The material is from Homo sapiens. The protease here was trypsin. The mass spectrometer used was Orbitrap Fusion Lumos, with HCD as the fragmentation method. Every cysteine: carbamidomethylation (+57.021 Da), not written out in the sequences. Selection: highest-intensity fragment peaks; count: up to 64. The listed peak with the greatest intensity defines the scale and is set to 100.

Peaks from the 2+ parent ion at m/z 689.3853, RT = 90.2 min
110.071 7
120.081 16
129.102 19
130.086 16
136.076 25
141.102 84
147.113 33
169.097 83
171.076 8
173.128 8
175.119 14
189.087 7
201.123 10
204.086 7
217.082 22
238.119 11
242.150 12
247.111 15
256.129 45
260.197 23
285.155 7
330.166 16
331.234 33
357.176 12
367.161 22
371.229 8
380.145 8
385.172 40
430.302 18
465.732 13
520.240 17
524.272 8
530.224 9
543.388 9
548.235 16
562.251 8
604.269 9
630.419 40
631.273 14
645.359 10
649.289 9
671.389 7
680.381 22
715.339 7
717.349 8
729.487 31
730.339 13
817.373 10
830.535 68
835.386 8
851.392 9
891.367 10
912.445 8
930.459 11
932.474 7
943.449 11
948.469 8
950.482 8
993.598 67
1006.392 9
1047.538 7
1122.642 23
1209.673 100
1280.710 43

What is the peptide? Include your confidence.
PASEYTVSLVAIK - almost certain

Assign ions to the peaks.
1209.673 (y(11)), 141.102 (a(2)), 169.097 (b(2)), 830.535 (y(8)), 993.598 (y(9)), 256.129 (b(3)), 1280.710 (y(12)), 385.172 (b(4)), 630.419 (y(6)), 147.113 (y(1)), 331.234 (y(3)), 729.487 (y(7)), 136.076 (immonium Y), 260.197 (y(2)), 1122.642 (y(10)), 367.161 (b(4)-H2O), 680.381 (precursor-H2O 2+), 217.082 (internal-SE), 129.102 (y(1)-H2O), 430.302 (y(4)), 520.240 (a(5)), 130.086 (y(1)-NH3), 548.235 (b(5)), 631.273 (b(6)-H2O), 730.339 (b(7)-H2O), 357.176 (a(4)), 930.459 (b(9)-H2O), 238.119 (b(3)-H2O), 201.123 (internal-TV), 817.373 (b(8)-H2O), 649.289 (b(6)), 530.224 (b(5)-H2O), 543.388 (y(5)), 371.229 (internal-SLVA), 835.386 (b(8)), 380.145 (internal-SEY), 173.128 (internal-TV-CO), 948.469 (b(9)), 1047.538 (b(10)), 189.087 (internal-SE-CO)

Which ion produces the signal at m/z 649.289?
It is b(6) at m/z 649.289: the first 6 residues (PASEYT), charge 1+.

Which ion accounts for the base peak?
The annotation at m/z 1209.673 is y(11), which stands for the last 11 residues (SEYTVSLVAIK), charge 1+.

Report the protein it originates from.
Fibronectin (FN1, P02751), residues 1058 to 1070.